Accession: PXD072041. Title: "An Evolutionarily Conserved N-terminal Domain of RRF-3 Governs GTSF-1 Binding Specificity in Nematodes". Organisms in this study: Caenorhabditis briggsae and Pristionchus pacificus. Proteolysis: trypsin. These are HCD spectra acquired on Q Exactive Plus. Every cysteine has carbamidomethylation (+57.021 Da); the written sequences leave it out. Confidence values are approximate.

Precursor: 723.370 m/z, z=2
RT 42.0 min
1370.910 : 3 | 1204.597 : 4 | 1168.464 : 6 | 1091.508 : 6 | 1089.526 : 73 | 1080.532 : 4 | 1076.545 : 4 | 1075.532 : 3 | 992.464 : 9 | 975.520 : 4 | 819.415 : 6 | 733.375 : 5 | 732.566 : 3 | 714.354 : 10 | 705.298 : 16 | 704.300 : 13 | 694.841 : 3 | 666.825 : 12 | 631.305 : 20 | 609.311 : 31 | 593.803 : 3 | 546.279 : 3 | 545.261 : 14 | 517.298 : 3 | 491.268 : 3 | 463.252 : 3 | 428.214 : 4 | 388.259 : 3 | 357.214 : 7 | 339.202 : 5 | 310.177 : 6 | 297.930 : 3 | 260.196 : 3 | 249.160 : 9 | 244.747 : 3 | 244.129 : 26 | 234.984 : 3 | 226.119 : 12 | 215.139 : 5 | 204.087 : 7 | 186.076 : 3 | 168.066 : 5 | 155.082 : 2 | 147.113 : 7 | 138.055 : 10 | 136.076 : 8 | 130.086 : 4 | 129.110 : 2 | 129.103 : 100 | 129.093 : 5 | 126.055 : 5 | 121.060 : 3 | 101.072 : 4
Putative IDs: {"IDKPGAMSEEQLK": 0.99}
Modified residues: none | Formula: C61H104N16O22S | Calculated monoisotopic mass: 1444.7232 Da | Protein match: small monomeric GTPase (WBGene00090839, A0A2A6BWZ1) | Residues: 132-144 | Taxon: Pristionchus pacificus | Measured neutral mass: 1444.725 Da
Assignments: Q immonium 101.07; y1-H2O 129.10; y1-NH3 130.09; y1 147.11; int. PGA 226.12; y2 260.20; b3-H2O 339.20; b3 357.21; y3 388.26; y4 517.30; y10^2 545.26; y11^2 609.31; y12^2 666.83; precursor-H2O^2 714.35; y6 733.38; y9 992.46; y10 1089.53